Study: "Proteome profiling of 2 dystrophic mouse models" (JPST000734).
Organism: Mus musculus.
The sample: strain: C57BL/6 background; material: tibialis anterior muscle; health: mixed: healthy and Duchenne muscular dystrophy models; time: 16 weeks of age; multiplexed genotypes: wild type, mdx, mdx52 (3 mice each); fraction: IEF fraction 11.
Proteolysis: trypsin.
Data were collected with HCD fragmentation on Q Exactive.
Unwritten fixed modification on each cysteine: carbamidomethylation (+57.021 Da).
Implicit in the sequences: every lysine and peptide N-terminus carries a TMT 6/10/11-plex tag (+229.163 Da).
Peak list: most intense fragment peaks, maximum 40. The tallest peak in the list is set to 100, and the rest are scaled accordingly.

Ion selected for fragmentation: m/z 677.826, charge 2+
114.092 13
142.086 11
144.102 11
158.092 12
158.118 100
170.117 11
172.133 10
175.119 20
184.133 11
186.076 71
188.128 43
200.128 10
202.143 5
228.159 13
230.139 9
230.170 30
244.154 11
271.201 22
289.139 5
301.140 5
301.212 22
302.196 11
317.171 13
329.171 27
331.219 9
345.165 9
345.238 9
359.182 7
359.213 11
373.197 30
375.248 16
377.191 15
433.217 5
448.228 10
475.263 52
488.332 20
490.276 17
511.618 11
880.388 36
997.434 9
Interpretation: EGFDSDVNSR
Confidence: 0.90
Runners-up: none
Molecular formula: C53[13C]4H88N15[15N]O22; Cleavages seen: 3 of 9; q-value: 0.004; Protein: Elongator complex protein 5 (Elp5, Q99L85); Precursor neutral mass: 1353.637 Da; Order not shown by the fragments: G2-D6, V7-S9
Assigned peaks:
- 158.092: y1-NH3
- 175.119: y1
- 230.170: whole tag
- 331.219: a1
- 359.213: b1
- 475.263: y4
- 880.388: b6